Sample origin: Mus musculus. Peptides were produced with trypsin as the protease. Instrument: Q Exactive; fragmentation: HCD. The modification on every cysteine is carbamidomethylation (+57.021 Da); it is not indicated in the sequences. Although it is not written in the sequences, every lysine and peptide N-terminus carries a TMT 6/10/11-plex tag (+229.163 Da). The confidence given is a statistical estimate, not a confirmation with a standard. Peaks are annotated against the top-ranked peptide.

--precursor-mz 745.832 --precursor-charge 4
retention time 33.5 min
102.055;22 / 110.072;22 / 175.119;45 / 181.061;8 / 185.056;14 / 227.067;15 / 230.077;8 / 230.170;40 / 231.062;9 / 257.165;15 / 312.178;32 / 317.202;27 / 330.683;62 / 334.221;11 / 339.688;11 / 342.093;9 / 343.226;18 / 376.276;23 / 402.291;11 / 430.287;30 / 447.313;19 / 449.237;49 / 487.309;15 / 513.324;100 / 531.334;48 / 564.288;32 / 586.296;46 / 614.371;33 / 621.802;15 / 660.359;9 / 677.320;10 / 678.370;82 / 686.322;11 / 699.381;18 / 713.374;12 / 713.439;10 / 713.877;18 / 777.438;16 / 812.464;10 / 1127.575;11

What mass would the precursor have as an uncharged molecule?
A neutral mass of 2979.299 Da follows from (m/z − 1.00728) × 4.

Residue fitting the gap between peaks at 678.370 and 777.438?
They sit 99.068 apart, and that matches valine (V) (residue mass 99.068).

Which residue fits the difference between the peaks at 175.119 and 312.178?
gap=137.059; residue=histidine (H); residue mass=137.059

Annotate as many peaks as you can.
E immonium (102.055); H immonium (110.072); y1 (175.119); int. DN (230.077); tag ion (230.170); int. DD (231.062); y2 (312.178); b1 (317.202); a2 (402.291); b2 (430.287); y3 (449.237); b3-H2O (513.324); b3 (531.334); y9++ (564.288); y4 (586.296); b4-CH4SO (614.371); y10++ (621.802); b4-H2O (660.359); y11-H2O++ (677.320); b4 (678.370); y11++ (686.322); y5 (699.381); b5-CH4SO (713.439); b5 (777.438); y6 (812.464); y9 (1127.575)

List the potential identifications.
{"SLTM(ox)VEDNEDDDEDGEELLHHHR": 0.99}

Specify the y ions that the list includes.
y1, y2, y3, y4, y5, y6, y9, y10 and y11.

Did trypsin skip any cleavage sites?
No site was missed.

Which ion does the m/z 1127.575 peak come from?
The ion at m/z 1127.575 is y9, corresponding to the last 9 residues (GEELLHHHR), charge 1+.

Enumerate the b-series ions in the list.
b1, b2, b3, b4 and b5.